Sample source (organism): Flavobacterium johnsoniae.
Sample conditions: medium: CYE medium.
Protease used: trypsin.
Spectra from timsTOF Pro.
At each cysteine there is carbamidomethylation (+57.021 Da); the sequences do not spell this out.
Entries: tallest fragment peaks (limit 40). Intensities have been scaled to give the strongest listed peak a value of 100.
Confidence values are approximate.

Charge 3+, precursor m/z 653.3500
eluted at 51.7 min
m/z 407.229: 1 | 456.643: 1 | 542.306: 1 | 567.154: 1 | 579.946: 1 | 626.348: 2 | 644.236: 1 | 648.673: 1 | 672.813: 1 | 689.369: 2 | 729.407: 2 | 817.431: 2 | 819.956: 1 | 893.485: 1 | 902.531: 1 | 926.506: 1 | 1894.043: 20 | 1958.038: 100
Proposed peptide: RVGGATFQIPM(ox)QIRPDR
How sure: 60%
Fragment matches: b6 542.306, b7 689.369, b8 817.431, precursor 1958.038